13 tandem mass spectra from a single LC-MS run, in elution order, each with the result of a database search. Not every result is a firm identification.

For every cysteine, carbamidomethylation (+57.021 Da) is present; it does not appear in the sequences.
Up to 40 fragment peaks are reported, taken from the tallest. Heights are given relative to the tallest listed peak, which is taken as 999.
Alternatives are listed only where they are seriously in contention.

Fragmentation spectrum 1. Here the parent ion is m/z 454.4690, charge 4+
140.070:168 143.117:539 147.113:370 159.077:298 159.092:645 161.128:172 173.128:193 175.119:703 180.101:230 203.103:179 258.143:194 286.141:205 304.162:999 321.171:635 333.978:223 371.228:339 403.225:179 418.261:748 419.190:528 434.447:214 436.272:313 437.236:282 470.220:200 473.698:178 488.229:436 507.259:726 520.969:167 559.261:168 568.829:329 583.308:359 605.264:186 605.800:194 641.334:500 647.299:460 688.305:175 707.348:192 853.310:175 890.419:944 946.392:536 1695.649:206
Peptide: IK(me)DPDASKPEDWDER (confidence 0.75); alternatively IKD(me)PDASKPEDWDER (confidence 0.10)
Localization is not certain.
Source protein: Calreticulin (CALR, P27797) | Protein positions: 208-222
Ion assignments, assuming the first:
304.16,y2
175.12,y1
159.09,immonium W
946.39,y7
419.19,y3
583.31,b5
371.23,b3
605.80,b11^2
605.26,y4
473.70,y7^2

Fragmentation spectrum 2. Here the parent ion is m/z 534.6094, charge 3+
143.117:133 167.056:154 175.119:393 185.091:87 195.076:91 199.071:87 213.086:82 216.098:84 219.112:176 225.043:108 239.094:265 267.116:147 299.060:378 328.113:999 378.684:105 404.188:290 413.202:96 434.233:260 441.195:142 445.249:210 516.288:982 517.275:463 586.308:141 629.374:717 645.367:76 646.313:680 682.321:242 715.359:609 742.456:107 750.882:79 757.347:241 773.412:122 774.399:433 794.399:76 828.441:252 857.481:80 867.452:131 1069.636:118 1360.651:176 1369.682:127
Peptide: TNEK(me)VELQELNDR (confidence 0.70); alternatively TNE(me)KVELQELNDR (confidence 0.10)
Localization is not certain.
Ion assignments, assuming the first:
328.11,b3-NH3
646.31,y5
715.36,b6
517.28,y4
175.12,y1
404.19,y3
828.44,b7
757.35,y6-NH3
1369.68,y11-NH3
378.68,y6-H2O^2
199.07,b2-NH3
216.10,b2
750.88,y12^2

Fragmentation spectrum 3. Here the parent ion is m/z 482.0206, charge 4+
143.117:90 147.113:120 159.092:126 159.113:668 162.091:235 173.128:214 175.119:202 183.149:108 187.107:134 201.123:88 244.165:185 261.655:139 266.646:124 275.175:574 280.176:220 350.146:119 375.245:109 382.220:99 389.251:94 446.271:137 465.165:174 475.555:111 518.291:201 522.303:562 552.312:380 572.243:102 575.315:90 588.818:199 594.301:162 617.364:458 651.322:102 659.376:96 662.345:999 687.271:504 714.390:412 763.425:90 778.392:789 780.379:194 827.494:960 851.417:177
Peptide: K(me)HLEINPDHPIVETLR (confidence 0.90)
PTMs: methylation on K1 | Molecular formula: C86H141N25O25 | Explained intensity: 31% | Source protein: Heat shock protein HSP 90-beta (HSP90AB1, P08238) | Protein positions: 624-639
Ion assignments:
827.49,y7
522.30,b4
617.36,y5
280.18,b2
175.12,y1
518.29,y4
588.82,y10^2
261.66,b4^2
350.15,internal PDH
375.25,b3-H2O
389.25,y3

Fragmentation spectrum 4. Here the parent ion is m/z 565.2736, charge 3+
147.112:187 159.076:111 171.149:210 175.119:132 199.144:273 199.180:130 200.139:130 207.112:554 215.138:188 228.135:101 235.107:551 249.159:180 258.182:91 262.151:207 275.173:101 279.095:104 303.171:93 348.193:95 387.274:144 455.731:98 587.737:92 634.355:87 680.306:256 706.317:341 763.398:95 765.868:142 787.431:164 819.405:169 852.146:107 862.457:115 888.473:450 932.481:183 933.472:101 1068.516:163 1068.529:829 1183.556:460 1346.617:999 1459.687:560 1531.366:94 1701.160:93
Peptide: YALYDASFETK(me)ESR (confidence 0.70); alternatively YALYDASFETKE(me)SR (confidence 0.15)
Localization is not certain.
Source protein: Destrin (DSTN, P60981) | Protein positions: 82-95
Ion assignments, assuming the first:
1346.62,y11
1068.53,y9
1459.69,y12
207.11,a2
235.11,b2
1183.56,y10
262.15,y2
765.87,y13^2
175.12,y1
159.08,internal AS
279.10,internal YD
455.73,y7^2
763.40,y6
348.19,b3
634.36,y5

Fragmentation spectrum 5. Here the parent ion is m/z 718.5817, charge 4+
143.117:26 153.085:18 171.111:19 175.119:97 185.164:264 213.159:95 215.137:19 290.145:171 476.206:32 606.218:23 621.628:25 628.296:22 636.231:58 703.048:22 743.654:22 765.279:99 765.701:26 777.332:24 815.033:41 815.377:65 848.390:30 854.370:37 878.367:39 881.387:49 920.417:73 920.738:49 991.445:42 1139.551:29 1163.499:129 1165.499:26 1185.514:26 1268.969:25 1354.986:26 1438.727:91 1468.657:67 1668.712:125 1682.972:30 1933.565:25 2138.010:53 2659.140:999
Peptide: LVTDLTK(me)VHTECCHGDLLECADDR (confidence 0.65); alternatively LVTDLTKVHTE(me)CCHGDLLECADDR (confidence 0.15)
Localization is not certain.
Ion assignments, assuming the first:
2659.14,y22
185.16,a2
290.15,y2
1163.50,y10
765.28,y6
175.12,y1
213.16,b2
636.23,y5
991.45,y8
815.03,y20^3
878.37,y7
476.21,y4
1165.50,y19^2
777.33,y19^3
743.65,y18^3
215.14,internal LT

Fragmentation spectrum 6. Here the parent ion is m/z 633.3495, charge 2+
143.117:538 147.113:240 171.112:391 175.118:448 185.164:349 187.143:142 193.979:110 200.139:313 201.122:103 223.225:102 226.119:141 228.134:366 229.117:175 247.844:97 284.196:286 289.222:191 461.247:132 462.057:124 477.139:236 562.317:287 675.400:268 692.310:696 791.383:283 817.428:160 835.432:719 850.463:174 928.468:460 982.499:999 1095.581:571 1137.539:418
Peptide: AVIFCLSADK(me)K (confidence 0.75); alternatively AVIFCLSADKK(me) (confidence 0.10)
Localization is not certain.
Source protein: Destrin (DSTN, P60981) | Protein positions: 35-45
Ion assignments, assuming the first:
982.50,y8
835.43,y7
1095.58,y9
143.12,a2
171.11,b2
562.32,y5
284.20,b3
675.40,y6
147.11,y1
289.22,y2
817.43,y7-H2O
201.12,internal LS

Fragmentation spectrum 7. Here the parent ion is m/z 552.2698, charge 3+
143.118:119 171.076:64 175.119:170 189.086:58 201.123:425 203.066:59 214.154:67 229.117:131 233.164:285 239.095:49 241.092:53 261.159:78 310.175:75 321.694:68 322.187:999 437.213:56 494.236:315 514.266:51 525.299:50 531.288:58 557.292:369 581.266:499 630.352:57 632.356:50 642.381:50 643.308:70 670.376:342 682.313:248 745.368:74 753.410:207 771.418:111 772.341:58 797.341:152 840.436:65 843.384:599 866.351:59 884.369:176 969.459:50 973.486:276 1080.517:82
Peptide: DLAK(me)DITSDTSGDFR (confidence 0.75); alternatively DLAKD(me)ITSDTSGDFR (confidence 0.15)
Localization is not certain.
Source protein: Annexin A1 (ANXA1, P04083) | Protein positions: 163-177
Ion assignments, assuming the first:
322.19,y2
581.27,y5
201.12,a2
557.29,b5
670.38,b6
494.24,y4
973.49,b9
682.31,y6
753.41,b7-H2O
884.37,y8
175.12,y1
797.34,y7
229.12,b2
771.42,b7
214.15,internal AK(me)
171.08,internal TS-H2O
203.07,internal SD
189.09,internal TS
437.21,y3
642.38,a6

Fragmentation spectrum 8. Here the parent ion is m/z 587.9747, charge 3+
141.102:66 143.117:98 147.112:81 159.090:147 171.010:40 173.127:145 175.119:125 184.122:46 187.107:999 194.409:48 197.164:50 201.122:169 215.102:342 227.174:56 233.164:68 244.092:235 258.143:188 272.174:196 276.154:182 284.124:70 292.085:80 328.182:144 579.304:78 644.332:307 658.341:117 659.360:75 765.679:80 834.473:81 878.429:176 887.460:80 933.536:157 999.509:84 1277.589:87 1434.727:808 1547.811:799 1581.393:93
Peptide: DVLFLK(me)DCVGPEVEK (confidence 0.30); alternatively DVLFLKD(me)CVGPEVEK (confidence 0.05)
Localization is not certain.
Ion assignments, assuming the first:
187.11,a2
1434.73,y12
1547.81,y13
215.10,b2
644.33,y11^2
258.14,y2-H2O
276.15,y2
328.18,b3
658.34,y6
147.11,y1
284.12,internal GPE

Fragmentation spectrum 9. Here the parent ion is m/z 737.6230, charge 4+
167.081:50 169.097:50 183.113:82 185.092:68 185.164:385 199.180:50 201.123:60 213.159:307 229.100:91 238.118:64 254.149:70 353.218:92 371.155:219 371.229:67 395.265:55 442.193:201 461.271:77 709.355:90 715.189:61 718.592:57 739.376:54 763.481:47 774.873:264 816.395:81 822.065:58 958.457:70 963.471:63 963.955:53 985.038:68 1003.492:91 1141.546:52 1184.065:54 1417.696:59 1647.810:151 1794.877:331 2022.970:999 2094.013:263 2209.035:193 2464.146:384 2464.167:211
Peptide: VIISAPSADAPMFVMGVNHEK(me)YDNSLK (confidence 0.60); alternatively VIISAPSADAPMFVMGVNHE(me)KYDNSLK (confidence 0.15); alternatively VIISAPSADAPMFVMGVNHEKYD(me)NSLK (confidence 0.10)
Localization is not certain.
Source protein: Glyceraldehyde-3-phosphate dehydrogenase (GAPDH, P04406) | Protein positions: 119-145
Ion assignments, assuming the first:
2022.97,y17
185.16,a2
1794.88,y15
213.16,b2
774.87,y13^2
2094.01,y18
371.16,internal PSAD
2464.17,y22
442.19,internal PSADA
2209.04,y19
1647.81,y14
229.10,internal PM
709.36,y12^2
183.11,internal IS-H2O
461.27,y4
185.09,internal PS
963.47,y16^2
201.12,internal IS
1417.70,y12
822.07,y22^3
395.27,b4-H2O
1184.07,y21^2
169.10,internal AP
167.08,internal PS-H2O

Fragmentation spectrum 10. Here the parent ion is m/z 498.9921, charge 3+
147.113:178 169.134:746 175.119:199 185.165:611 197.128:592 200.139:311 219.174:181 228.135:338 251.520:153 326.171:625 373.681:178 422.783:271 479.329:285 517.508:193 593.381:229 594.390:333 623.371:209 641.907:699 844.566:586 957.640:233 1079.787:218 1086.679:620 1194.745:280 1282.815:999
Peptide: IVPVEITISLLK(me)R (confidence 0.80)
Ion assignments:
1282.82,y11
169.13,internal VP-CO
641.91,y11^2
326.17,internal PVE
1086.68,y9
185.17,a2
197.13,internal VP
844.57,y7
479.33,y8^2
422.78,y7^2
957.64,y8
593.38,y10^2
175.12,y1

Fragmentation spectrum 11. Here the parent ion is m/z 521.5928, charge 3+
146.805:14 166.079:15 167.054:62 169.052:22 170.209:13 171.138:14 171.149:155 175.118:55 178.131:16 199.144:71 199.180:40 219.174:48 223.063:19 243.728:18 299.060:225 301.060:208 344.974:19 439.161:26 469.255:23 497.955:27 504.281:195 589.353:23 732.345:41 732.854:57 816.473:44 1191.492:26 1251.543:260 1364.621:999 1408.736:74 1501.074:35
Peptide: VVIGMDVAASEFFR plus a sodium ion in place of a proton (+21.982 Da), site not determined (confidence 0.40)
Ion assignments:
1364.62,y12
1251.54,y11
171.15,a2
199.14,b2
175.12,y1
732.35,y13^2
439.16,internal IGMD(na)
469.26,y3

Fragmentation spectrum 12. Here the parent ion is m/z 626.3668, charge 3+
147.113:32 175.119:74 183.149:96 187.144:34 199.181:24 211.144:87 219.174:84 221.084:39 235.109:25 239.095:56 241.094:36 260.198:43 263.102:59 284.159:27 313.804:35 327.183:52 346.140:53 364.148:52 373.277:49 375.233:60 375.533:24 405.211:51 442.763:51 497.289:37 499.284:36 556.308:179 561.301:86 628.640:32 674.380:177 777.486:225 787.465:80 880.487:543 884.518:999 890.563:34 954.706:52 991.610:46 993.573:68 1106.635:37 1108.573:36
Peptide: K(me)EGGLGPLNIPLLADVTR (confidence 0.70); alternatively KE(me)GGLGPLNIPLLADVTR (confidence 0.15)
Localization is not certain.
Source protein: Peroxiredoxin-2 (PRDX2, P32119) | Protein positions: 92-109
Ion assignments, assuming the first:
884.52,y8
880.49,b9
556.31,b6
674.38,y6
183.15,internal PL-CO
211.14,internal PL
561.30,y5
787.47,y7
175.12,y1
993.57,b10
375.23,y3
327.18,b7^2
442.76,y8^2
497.29,b10^2
499.28,b5

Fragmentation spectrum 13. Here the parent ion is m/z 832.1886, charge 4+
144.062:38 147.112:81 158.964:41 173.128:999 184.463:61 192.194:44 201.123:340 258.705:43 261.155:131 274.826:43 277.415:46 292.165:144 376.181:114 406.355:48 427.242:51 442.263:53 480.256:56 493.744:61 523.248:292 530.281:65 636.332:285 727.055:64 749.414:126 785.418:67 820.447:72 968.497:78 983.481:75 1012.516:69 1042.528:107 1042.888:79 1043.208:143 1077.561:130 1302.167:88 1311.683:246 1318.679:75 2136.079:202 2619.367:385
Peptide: SIVDYKPNLDLLEQQHQ(deam)LIQEALIFDNK (confidence 0.40); alternatively SIVDYKPN(deam)LDLLEQQHQLIQEALIFDNK (confidence 0.25); alternatively SIVDYKPNLDLLEQQ(deam)HQLIQEALIFDNK (confidence 0.10); alternatively SIVDYKPNLDLLEQ(deam)QHQLIQEALIFDNK (confidence 0.10)
Localization is not certain.
Source protein: Alpha-actinin-4 (ACTN4, O43707) | Protein positions: 696-723
Ion assignments, assuming the first:
173.13,a2
201.12,b2
523.25,y4
636.33,y5
2136.08,b18
292.17,internal YK
261.16,y2
1077.56,y9
749.41,y6
376.18,y3
1042.53,y26^3
1302.17,y22-NH3^2
147.11,y1
820.45,y7
785.42,y13^2
530.28,y9-H2O^2

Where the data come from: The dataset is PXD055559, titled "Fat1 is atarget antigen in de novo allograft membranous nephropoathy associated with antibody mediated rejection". Sampled organism(s): Homo sapiens. The sample: material: kidney allograft glomeruli (laser-microdissected, FFPE). Proteins were cut into peptides with trypsin. Which instrument? Q Exactive.